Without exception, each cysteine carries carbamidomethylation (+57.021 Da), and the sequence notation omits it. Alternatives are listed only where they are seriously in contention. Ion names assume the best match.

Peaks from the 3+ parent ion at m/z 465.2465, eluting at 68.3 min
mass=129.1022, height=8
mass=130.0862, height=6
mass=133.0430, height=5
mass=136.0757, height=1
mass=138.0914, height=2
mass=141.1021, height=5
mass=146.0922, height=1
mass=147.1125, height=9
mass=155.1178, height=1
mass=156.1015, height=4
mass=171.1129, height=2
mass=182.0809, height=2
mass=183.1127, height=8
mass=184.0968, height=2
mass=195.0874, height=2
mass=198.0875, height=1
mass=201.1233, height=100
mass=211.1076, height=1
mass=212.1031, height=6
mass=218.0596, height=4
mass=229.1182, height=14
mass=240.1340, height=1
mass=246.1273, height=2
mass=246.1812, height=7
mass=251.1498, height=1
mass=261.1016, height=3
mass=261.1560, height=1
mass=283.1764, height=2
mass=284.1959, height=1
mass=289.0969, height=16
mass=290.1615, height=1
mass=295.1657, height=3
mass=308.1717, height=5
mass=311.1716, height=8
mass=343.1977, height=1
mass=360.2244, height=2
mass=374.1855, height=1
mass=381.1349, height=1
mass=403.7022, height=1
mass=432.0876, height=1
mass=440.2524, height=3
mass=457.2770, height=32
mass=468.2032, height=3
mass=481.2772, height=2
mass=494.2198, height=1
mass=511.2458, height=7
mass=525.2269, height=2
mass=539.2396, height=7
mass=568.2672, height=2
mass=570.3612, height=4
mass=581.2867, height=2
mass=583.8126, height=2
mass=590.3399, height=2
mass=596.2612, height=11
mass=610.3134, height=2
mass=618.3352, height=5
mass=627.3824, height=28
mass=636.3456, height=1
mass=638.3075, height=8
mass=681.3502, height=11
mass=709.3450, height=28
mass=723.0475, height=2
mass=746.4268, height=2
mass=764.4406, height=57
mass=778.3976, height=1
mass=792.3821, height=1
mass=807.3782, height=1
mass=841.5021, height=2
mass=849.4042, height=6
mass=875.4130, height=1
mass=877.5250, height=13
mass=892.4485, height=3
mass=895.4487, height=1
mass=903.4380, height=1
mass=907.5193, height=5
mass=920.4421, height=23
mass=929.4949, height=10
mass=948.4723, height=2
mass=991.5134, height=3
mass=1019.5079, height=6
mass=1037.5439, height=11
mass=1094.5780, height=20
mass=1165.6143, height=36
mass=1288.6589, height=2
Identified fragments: 147.1125: y1 +K, 246.1812: y2 +V, 360.2244: y3 +N, 457.2770: y4 +P, 570.3612: y5 +L, 627.3824: y6 +G, 764.4406: y7 +H, 877.5250: y8 +I, 1094.5780: y10 +GC, 1165.6143: y11 +A, 229.1182: b2 +DL, 129.1022: y1-H2O, 130.0862: y1-NH3, 343.1977: y3-NH3, 440.2524: y4-NH3, 211.1076: b2-H2O, 201.1233: a2, 171.1129: int GL, 195.0874: int HG, 212.1031: int PN, 218.0596: int GC, 251.1498: int IH, 289.0969: int AGC, 308.1717: int IHG, 311.1716: int PNV, 468.2032: int GCIH, 133.0430: immonium C(cam)
Peptide candidates: {"DLAGCIHGLPNVK": "99%"}
Chemical formula: C60H100N18O18S
Theoretical neutral mass: 1392.7184 Da
Explained intensity: 64%
Bond coverage: 10 of 12
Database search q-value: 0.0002
Neutral mass: 1392.718 Da

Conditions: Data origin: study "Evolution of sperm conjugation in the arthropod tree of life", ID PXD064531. Conditions of this sample: organism: Cuerna striata; material: spermatostyles (pooled from several males); extract: SDS-PAGE gel slice, in-gel tryptic digest; fraction: gel slice 4. Proteolysis: trypsin. MS instrument: Orbitrap Fusion Lumos.